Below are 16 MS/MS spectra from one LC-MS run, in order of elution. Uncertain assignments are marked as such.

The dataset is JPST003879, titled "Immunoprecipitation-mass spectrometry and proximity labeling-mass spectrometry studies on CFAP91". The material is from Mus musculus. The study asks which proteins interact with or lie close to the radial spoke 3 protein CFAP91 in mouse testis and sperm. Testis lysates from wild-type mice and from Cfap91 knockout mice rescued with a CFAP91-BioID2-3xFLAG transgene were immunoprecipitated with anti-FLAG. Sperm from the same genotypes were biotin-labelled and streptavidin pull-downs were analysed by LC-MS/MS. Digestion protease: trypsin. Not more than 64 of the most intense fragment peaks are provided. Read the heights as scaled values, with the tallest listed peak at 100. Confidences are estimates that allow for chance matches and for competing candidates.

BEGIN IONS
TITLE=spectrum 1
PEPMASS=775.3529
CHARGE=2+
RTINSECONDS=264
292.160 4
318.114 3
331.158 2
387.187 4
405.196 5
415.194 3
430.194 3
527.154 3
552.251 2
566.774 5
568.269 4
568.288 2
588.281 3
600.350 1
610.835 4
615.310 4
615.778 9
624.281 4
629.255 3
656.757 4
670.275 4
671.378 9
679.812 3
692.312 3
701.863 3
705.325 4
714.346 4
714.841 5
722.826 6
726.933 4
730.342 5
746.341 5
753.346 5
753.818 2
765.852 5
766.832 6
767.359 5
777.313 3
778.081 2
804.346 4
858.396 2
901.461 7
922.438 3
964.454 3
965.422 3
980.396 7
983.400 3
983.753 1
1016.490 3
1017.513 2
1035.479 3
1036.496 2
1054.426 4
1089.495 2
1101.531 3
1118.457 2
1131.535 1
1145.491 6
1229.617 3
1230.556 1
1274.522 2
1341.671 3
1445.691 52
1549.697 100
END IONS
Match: (+57.02)-YVLHC(+57.02)QGTEEEK, 0.35; alternatively something else, 0.65
Explained peaks: 292.160 a(2); 387.187 y(3)-H2O; 405.196 y(3); 615.778 y(10)^2; 629.255 b(10)-NH3^2; 692.312 y(6); 730.342 b(5); 766.832 prec-NH3^2; 858.396 b(6); 980.396 y(8); 1145.491 b(9); 1230.556 y(10); 1274.522 b(10); 1549.697 prec

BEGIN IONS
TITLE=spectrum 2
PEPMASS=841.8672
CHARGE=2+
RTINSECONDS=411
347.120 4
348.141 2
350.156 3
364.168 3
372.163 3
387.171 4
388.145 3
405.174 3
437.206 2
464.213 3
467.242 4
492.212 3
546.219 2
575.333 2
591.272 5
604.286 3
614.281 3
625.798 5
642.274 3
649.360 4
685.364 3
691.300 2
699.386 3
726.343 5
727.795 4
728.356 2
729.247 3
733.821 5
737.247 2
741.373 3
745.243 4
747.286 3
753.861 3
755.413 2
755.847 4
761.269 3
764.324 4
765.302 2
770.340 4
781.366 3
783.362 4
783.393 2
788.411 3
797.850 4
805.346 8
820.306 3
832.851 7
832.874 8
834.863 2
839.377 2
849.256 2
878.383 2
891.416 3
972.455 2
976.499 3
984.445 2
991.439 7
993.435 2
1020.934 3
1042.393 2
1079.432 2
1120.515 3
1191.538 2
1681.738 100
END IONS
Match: SQFEAQNIC(+57.02)YEHR picked at isotope +1, 0.99
Explained peaks: 464.213 a(4); 492.212 b(4); 546.219 b(5)-NH3; 604.286 y(4); 691.300 b(6); 733.821 y(11)^2; 747.286 y(5)-NH3; 764.324 y(5); 797.850 y(12)^2; 805.346 b(7); 832.851 prec-NH3^2; 991.439 y(7); 1681.738 prec

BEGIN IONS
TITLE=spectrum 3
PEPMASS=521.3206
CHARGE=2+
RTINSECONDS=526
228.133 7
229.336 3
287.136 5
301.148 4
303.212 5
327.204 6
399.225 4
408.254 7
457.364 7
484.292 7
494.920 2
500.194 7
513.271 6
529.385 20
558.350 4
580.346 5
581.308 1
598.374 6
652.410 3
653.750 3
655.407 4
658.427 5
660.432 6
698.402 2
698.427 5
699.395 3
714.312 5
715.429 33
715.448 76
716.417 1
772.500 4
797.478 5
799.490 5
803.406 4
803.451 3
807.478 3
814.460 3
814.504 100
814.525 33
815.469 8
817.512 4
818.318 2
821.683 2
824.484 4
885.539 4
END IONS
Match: (+57.02)-GLVGEIIKR, 0.70; alternatively something else, 0.30
Explained peaks: 228.133 b(2); 303.212 y(2); 327.204 b(3); 399.225 int. LVGE; 513.271 b(5); 529.385 y(4); 658.427 y(5); 698.427 y(6)-NH3; 715.448 y(6); 797.478 y(7)-NH3; 814.525 y(7)

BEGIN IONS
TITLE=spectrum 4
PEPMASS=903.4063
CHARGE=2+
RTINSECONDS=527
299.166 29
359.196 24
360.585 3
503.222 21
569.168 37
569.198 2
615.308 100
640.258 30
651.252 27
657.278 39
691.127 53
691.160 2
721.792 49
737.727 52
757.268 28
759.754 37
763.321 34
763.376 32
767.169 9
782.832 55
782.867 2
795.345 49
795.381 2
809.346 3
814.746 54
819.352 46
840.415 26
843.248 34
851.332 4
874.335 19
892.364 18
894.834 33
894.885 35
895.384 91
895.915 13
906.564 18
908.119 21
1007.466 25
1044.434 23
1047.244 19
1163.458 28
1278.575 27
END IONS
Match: (+57.02)-IAGDNENC(+57.02)LFQQDPK, 0.60; alternatively something else, 0.40
Explained peaks: 299.166 b(3); 359.196 y(3); 615.308 y(5); 640.258 b(6)-NH3; 657.278 b(6); 782.832 y(13)^2; 809.346 y(14)-H2O^2; 894.885 prec-NH3^2; 1044.434 b(9); 1278.575 y(10)

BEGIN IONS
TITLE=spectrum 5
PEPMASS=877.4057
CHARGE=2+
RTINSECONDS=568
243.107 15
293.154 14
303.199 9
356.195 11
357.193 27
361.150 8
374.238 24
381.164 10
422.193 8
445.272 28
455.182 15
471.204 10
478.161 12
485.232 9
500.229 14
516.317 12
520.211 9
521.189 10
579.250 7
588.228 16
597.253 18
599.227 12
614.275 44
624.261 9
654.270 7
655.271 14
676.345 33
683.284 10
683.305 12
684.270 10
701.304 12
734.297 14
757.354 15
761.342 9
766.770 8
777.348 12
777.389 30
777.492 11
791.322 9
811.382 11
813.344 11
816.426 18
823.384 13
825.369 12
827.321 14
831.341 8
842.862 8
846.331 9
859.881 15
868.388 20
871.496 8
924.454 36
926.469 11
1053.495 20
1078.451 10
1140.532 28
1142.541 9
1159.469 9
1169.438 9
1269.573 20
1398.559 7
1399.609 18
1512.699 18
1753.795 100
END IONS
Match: none found

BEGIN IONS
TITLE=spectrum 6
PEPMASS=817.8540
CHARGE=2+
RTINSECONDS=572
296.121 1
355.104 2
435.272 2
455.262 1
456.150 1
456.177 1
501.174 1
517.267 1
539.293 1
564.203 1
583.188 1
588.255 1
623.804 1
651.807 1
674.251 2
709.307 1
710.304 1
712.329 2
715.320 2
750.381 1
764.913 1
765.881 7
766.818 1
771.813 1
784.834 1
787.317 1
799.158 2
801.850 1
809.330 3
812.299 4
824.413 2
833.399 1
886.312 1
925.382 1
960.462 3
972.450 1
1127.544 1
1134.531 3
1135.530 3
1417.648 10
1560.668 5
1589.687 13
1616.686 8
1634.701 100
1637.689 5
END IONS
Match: (+57.02)-C(+57.02)PGESSHIC(+57.02)DFIR, 0.40; alternatively something else, 0.60
Explained peaks: 435.272 y(3); 501.174 b(4); 651.807 y(11)-H2O^2; 674.251 b(11)^2; 809.330 prec-NH3^2; 812.299 b(7); 925.382 b(8); 960.462 y(7); 1134.531 y(9); 1135.530 y(9) 13C; 1417.648 y(12); 1634.701 prec

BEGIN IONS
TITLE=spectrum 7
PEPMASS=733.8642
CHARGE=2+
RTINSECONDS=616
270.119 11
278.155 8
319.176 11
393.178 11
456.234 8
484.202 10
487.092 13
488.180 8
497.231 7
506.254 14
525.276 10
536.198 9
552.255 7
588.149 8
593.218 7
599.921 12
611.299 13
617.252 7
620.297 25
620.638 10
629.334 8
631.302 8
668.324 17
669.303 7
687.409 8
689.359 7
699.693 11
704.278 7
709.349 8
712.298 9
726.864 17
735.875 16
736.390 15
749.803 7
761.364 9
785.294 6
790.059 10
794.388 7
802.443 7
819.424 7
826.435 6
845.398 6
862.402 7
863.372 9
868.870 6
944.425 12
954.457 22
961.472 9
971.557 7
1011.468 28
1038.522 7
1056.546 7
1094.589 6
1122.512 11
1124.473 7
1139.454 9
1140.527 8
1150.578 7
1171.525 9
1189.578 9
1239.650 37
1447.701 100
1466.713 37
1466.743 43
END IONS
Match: QVVEGGYEVLN(+0.98)MK, 0.98
Explained peaks: 278.155 y(2); 393.178 y(3); 497.231 y(9)-H2O^2; 506.254 y(4); 611.299 y(11)-H2O^2; 620.297 y(11)^2; 862.402 b(8); 944.425 b(9)-NH3; 954.457 y(8); 961.472 b(9); 1011.468 y(9); 1056.546 b(10)-H2O; 1122.512 y(10)-H2O; 1140.527 y(10); 1189.578 b(11); 1466.713 prec

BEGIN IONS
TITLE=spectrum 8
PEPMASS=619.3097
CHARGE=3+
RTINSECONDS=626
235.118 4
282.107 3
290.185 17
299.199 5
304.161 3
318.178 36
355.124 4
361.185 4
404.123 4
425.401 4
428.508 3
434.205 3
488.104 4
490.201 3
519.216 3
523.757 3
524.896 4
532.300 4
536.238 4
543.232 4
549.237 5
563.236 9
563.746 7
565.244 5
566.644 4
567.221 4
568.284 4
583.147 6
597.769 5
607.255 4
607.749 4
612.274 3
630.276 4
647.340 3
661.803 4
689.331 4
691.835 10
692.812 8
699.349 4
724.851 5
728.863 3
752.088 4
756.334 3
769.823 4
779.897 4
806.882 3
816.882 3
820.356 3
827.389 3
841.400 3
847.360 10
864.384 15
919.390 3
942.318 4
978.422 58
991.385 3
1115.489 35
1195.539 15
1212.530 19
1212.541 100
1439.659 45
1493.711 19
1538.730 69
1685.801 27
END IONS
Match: (+57.02)-IFVGGIPHNC(+57.02)GETELR, 0.85; alternatively something else, 0.15
Explained peaks: 235.118 int. PH; 290.185 a(2); 318.178 b(2); 361.185 int. FVGG; 549.237 y(9)-H2O^2; 597.769 y(10)-H2O^2; 647.340 y(5); 691.835 y(12)^2; 841.400 b(15)^2; 847.360 y(7)-NH3; 864.384 y(7); 978.422 y(8); 1115.489 y(9); 1195.539 y(10)-NH3; 1212.541 y(10); 1439.659 b(13); 1538.730 y(14); 1685.801 y(15)

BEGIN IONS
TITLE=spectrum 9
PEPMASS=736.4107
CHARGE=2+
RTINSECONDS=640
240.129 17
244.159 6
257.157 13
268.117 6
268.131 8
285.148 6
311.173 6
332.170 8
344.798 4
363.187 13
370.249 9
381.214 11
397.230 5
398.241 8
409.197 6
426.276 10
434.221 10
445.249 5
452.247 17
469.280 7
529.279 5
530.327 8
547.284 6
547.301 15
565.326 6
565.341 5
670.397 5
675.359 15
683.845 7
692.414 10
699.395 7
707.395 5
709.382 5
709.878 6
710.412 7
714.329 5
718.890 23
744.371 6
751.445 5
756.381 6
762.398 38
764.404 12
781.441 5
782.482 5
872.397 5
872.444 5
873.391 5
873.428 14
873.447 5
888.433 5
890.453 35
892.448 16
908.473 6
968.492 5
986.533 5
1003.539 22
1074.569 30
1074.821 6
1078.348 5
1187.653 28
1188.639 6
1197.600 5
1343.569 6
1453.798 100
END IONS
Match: (+57.02)-QVLALQSQLADTK, 0.50; alternatively something else, 0.50
Explained peaks: 257.157 a(2); 268.131 b(2)-NH3; 363.187 y(3); 370.249 a(3); 381.214 b(3)-NH3; 398.241 b(3); 434.221 y(4); 452.247 b(4)-NH3; 469.280 b(4); 529.279 y(10)-NH3^2; 547.301 y(5); 565.341 b(5)-NH3; 675.359 y(6); 692.414 b(6)-H2O; 710.412 b(6); 744.371 y(7)-H2O; 762.398 y(7); 872.444 y(8)-H2O; 873.428 y(8)-NH3; 873.447 y(8)-H2O 13C; 890.453 y(8); 908.473 b(8)-NH3; 986.533 y(9)-NH3; 1003.539 y(9); 1074.569 y(10); 1187.653 y(11)

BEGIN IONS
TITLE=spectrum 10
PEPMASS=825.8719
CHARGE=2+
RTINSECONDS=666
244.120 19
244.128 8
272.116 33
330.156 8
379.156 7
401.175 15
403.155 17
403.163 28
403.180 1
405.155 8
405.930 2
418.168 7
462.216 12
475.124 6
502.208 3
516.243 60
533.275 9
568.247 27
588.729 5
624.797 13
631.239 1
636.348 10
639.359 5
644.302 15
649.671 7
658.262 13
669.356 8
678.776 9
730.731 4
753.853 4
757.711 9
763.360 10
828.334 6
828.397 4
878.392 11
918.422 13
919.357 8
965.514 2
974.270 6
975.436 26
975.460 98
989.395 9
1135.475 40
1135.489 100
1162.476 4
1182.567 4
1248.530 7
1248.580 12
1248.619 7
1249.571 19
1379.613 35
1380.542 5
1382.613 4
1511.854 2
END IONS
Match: (+57.02)-DVMIC(+57.02)PDTSLEDAK, 0.35; alternatively something else, 0.65
Explained peaks: 244.128 a(2); 403.163 b(3); 462.216 y(4); 516.243 b(4); 568.247 y(10)^2; 624.797 y(11)^2; 658.262 b(5)-H2O; 975.460 y(9); 989.395 b(8); 1135.489 y(10); 1248.580 y(11); 1379.613 y(12)

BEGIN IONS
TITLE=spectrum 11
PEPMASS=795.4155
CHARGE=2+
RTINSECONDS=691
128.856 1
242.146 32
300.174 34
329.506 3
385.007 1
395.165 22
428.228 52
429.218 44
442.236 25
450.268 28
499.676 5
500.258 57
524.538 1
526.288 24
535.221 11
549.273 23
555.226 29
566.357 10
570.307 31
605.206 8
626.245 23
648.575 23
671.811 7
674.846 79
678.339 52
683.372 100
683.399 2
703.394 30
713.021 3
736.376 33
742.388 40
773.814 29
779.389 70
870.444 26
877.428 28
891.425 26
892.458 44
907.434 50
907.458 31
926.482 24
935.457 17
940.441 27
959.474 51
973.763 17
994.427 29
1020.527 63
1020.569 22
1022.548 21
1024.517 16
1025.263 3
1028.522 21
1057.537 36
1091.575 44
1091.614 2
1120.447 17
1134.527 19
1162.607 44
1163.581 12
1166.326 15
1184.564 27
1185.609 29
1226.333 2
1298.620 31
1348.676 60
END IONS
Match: (+57.02)-AIWAALQTQASSSAK, 0.65; alternatively something else, 0.35
Explained peaks: 242.146 b(2); 428.228 b(3); 570.307 b(5); 674.846 y(13)^2; 678.339 y(7); 683.399 b(6); 779.389 y(8); 907.458 y(9); 1020.527 y(10); 1022.548 b(9)-H2O; 1091.575 y(11); 1162.607 y(12); 1348.676 y(13)

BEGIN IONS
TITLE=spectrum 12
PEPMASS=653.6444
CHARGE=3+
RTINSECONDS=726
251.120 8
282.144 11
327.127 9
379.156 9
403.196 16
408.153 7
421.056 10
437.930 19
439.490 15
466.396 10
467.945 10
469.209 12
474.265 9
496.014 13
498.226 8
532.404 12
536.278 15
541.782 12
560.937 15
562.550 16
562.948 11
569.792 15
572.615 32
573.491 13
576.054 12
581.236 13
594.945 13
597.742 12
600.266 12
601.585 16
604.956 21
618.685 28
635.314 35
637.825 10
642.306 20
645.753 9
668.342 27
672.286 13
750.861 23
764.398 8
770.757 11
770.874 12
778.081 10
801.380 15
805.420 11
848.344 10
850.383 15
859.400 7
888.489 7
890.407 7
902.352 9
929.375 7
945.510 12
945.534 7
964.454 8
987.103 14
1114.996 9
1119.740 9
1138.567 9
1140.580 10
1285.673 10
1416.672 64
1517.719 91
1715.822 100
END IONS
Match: ENPTTFMGHYLH(+57.02)EVAR, 0.40; alternatively something else, 0.60
Explained peaks: 474.265 y(4); 536.278 int. LH(+57.02)EV; 569.792 y(9)^2; 572.615 y(14)^3; 581.236 b(10)-NH3^2; 635.314 y(10)^2; 668.342 y(5); 672.286 b(6)-H2O; 750.861 y(12)-NH3^2; 764.398 y(6)-NH3; 801.380 y(13)-NH3^2; 1138.567 y(9); 1416.672 y(11); 1517.719 y(12); 1715.822 y(14)

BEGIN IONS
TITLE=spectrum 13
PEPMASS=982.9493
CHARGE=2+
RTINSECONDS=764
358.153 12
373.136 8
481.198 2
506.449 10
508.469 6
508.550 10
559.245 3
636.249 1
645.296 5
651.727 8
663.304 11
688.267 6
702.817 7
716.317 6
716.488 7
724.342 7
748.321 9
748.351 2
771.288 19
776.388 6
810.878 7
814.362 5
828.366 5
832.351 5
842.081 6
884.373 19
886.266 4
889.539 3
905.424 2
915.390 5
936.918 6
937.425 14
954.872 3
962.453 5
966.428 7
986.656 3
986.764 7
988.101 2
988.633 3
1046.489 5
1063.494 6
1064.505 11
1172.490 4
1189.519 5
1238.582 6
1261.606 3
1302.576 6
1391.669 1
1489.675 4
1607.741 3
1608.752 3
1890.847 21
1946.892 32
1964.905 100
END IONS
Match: (+57.02)-WNTDNTLGTEISWENK, 0.40; alternatively something else, 0.60
Explained peaks: 358.153 b(2); 559.245 y(4)-NH3; 645.296 y(5)-H2O; 663.304 y(5); 688.267 b(5); 771.288 b(6)-H2O; 776.388 y(6); 884.373 b(7)-H2O; 905.424 y(7); 1046.489 y(9)-NH3; 1063.494 y(9); 1172.490 b(10)-NH3; 1189.519 b(10); 1302.576 b(11); 1391.669 y(12); 1489.675 y(13)-NH3; 1607.741 y(14); 1608.752 y(14) 13C

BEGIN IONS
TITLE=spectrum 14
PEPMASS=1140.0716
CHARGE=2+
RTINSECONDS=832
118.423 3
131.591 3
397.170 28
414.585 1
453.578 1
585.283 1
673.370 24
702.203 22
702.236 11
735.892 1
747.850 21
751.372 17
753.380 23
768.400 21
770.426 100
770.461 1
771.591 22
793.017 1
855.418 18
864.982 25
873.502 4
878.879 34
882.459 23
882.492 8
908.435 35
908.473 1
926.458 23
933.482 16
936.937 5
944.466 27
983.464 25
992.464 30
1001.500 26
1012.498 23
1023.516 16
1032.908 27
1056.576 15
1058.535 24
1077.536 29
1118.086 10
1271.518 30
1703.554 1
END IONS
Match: (+57.02)-QPIAAETSAPINSGDPPTTILE, 0.40; alternatively something else, 0.60
Explained peaks: 673.370 y(6); 751.372 b(7)-NH3; 768.400 b(7); 770.426 y(7); 855.418 b(8); 908.435 b(9)-H2O; 926.458 b(9); 1023.516 b(10)

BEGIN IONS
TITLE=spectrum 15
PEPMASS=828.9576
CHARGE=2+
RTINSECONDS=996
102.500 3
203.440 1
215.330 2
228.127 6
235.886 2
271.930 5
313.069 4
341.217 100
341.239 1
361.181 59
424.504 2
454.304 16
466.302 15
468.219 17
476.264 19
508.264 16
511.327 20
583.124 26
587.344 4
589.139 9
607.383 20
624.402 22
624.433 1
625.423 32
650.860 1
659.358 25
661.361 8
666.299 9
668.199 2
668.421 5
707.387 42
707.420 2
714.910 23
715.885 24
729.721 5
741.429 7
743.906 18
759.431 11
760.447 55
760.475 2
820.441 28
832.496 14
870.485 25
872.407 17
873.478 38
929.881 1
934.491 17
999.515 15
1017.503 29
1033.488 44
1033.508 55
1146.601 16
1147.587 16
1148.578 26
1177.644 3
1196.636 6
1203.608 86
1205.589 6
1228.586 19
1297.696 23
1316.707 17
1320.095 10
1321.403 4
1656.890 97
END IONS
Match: (+57.02)-LGILGLC(+57.02)NTLAIEGR, 0.70; alternatively something else, 0.30
Explained peaks: 341.217 b(3); 361.181 y(3); 454.304 b(4); 511.327 b(5); 624.402 b(6); 741.429 y(7)-H2O; 743.906 y(14)^2; 759.431 y(7); 820.441 prec-NH3^2; 873.478 y(8); 999.515 b(9); 1033.508 y(9); 1146.601 y(10); 1203.608 y(11); 1316.707 y(12)

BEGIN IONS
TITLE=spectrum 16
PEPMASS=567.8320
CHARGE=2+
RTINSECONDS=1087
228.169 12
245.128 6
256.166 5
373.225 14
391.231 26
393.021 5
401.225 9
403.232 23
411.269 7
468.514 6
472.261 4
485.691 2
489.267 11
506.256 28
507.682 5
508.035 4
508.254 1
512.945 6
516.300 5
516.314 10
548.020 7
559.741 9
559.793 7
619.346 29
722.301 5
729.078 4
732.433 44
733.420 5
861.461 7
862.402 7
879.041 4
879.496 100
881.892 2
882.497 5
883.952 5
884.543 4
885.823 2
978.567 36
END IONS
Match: (+57.02)-VVFLIDPFK, 0.90
Explained peaks: 228.169 a(2); 245.128 int. PF; 256.166 b(2); 373.225 y(3)-H2O; 391.231 y(3); 403.232 b(3); 489.267 int. FLID; 506.256 y(4); 516.314 b(4); 619.346 y(5); 732.433 y(6); 879.496 y(7); 978.567 y(8)